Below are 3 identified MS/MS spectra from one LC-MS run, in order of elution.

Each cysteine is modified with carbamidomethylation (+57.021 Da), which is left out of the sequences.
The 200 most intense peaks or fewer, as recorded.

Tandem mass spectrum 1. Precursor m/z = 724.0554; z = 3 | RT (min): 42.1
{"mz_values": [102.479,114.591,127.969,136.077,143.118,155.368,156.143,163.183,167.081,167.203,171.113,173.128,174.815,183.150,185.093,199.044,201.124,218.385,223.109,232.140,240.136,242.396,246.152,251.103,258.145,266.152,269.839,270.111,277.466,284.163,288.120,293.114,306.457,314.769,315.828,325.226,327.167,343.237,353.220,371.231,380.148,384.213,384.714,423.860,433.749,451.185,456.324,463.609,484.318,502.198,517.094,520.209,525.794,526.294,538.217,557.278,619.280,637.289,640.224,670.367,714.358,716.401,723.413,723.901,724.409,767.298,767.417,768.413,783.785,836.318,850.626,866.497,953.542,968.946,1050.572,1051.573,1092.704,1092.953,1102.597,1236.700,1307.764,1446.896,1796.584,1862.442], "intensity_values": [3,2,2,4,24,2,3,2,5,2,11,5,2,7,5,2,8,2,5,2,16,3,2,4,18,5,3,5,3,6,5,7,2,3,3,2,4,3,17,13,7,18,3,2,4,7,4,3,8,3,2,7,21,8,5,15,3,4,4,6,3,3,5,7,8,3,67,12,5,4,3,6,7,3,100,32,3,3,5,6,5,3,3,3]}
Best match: GISLLSYEASVPSVPISTHGR (very strong)
Annotation: 1050.57 is y10, 767.42 is y7, 1051.57 is y10 M+1, 143.12 is a2, 525.79 is y10++, 258.15 is b3, 384.21 is y7++, 353.22 is b4-H2O, 240.14 is b3-H2O, 557.28 is y5, 371.23 is b4, 171.11 is b2, 484.32 is b5, 201.12 is internal IS, 526.29 is y10++ M+1, 293.11 is internal YE, 451.19 is internal SYEA, 380.15 is internal SYE, 284.16 is internal SVP, 670.37 is y6, 866.50 is y8, 266.15 is internal SVP-H2O, 167.08 is internal PS-H2O, 1102.60 is b11-H2O, 173.13 is internal IS-CO, 270.11 is internal EAS-H2O, 288.12 is internal EAS, 223.11 is internal SY-CO, 185.09 is internal PS, 136.08 is immonium Y, 251.10 is internal SY, 327.17 is y6-NH3++, 433.75 is y8++, 384.71 is y7++ M+1, 716.40 is b7-H2O, 343.24 is a4, 232.14 is y2

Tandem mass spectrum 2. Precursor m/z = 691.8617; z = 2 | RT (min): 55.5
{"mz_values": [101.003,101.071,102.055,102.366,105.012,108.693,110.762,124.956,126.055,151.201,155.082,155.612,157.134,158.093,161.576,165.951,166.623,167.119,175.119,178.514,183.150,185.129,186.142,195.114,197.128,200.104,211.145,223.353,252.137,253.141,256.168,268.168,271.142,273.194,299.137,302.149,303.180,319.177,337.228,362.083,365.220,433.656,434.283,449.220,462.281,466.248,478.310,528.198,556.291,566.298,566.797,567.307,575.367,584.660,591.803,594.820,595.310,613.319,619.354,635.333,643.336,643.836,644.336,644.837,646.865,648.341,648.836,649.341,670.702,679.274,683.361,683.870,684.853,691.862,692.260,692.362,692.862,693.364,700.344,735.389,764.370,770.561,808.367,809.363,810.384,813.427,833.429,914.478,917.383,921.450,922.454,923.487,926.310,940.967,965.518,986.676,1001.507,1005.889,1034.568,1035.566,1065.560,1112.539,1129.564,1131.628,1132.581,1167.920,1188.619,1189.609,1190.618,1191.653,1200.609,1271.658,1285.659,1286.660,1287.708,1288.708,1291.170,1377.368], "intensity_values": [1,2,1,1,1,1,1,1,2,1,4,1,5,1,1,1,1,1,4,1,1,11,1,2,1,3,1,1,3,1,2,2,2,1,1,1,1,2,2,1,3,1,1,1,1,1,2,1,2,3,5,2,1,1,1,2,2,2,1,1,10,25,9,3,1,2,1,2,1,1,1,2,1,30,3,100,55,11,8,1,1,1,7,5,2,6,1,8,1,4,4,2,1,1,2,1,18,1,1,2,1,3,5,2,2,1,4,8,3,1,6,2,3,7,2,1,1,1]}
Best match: PPGPLICSLESGR (very strong)
Annotation: 691.86 is precursor++, 643.34 is y12++, 808.37 is y7, 922.45 is y8 M+1, 1188.62 is y11, 921.45 is y8, 175.12 is y1, 252.14 is b3, 1285.66 is y12, 566.30 is y10++, 648.34 is y6, 319.18 is y3, 649.34 is y6 M+1, 195.11 is b2, 594.82 is y11++, 462.28 is b5, 575.37 is b6, 735.39 is b7, 253.14 is b3 M+1, 683.36 is precursor-NH3++, 302.15 is y3-NH3, 158.09 is y1-NH3, 167.12 is a2, 102.06 is immonium E

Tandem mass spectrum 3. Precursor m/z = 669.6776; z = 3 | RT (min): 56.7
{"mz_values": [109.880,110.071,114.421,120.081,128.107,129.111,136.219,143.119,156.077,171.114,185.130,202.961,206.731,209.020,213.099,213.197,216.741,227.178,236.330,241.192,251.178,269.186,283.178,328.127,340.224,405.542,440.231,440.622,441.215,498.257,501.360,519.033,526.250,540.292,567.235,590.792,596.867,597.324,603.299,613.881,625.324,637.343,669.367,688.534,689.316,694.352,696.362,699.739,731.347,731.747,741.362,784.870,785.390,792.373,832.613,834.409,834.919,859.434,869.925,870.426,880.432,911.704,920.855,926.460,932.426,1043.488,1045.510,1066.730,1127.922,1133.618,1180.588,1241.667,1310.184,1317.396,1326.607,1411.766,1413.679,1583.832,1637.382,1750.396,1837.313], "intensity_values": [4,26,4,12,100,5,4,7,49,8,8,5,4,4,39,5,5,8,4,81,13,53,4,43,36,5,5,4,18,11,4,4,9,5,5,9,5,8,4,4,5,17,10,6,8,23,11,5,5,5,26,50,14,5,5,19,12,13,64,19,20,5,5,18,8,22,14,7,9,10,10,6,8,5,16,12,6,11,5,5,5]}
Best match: [+42.0106]-LLAVSGPFHYWGPVIDGH (very strong)
Annotation: 128.11 is a1, 241.19 is a2, 869.93 is y16++, 269.19 is b2, 784.87 is y14++, 156.08 is y1, 328.13 is y3, 213.10 is y2, 340.22 is b3, 110.07 is immonium H, 741.36 is y13++, 694.35 is y7, 1043.49 is y9, 880.43 is y8, 870.43 is y16++ M+1, 834.41 is y15++, 441.22 is y4, 251.18 is b2-H2O, 120.08 is immonium F, 185.13 is internal LA, 171.11 is internal AV, 143.12 is internal AV-CO, 440.23 is internal WGPV, 129.11 is a1 M+1

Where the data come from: The sample analysed here came from Homo sapiens. Fragmentation technique: HCD.